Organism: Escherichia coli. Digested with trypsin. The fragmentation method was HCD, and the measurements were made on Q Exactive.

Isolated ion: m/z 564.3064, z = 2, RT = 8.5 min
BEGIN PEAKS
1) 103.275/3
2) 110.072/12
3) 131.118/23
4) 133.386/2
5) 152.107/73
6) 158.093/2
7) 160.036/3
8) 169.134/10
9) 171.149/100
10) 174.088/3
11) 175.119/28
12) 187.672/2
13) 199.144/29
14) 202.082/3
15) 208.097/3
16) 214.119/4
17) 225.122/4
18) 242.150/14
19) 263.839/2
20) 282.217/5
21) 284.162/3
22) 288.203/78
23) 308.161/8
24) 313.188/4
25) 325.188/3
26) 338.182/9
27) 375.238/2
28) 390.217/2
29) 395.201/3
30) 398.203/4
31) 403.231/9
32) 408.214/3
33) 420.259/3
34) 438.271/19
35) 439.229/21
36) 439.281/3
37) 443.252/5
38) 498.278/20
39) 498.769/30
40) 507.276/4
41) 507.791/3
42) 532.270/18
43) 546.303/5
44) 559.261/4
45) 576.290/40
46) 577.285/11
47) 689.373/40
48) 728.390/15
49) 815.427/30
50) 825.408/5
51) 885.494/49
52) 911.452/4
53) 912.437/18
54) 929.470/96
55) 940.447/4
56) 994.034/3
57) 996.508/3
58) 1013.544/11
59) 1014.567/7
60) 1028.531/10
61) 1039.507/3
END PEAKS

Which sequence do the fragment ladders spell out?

With m/z 564.3064 and charge 2+, the precursor has a neutral mass of 1126.598 Da.

y ladder, read from the C-terminal end, beginning with water plus a proton (19.018):
y1 175.119: +156.101 = R
y2 288.203: +113.084 = L/I
y3 403.231: +115.028 = D
y4 532.270: +129.039 = E
y 728.390: +196.120 = a gap that fits P + V (order open)
y 815.427: +87.037 = S
y 929.470: +114.043 = N
y 1028.531: +99.061 = V
From the last y ion to the intact peptide (MH+): 99.07 = V

b ladder, read from the N-terminal end, beginning with a proton (1.007):
b2 199.144: +198.137 = perhaps V + V
b3 313.188: +114.044 = N

What the steps support is VVNS<gap 196.120>EDLR; they leave the rest open. Any L could be I.

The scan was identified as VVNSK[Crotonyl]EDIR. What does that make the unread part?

Gap 196.120 -> K[Crotonyl] (196.121)
Total: 1126.598 Da calculated, 1126.598 Da from the precursor.

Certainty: high, 99%
Annotation: 158.093 is y1-17; 171.149 is a2; 174.088 is internal-NS-28; 175.119 is y1; 199.144 is b2; 202.082 is internal-NS; 214.119 is internal-VN; 284.162 is internal-SK[Crotonyl]; 288.203 is y2; 313.188 is b3; 398.203 is internal-NSK[Crotonyl]; 403.231 is y3; 408.214 is y6^2; 532.270 is y4; 728.390 is y5; 815.427 is y6; 911.452 is y7-18; 912.437 is y7-17; 929.470 is y7; 1028.531 is y8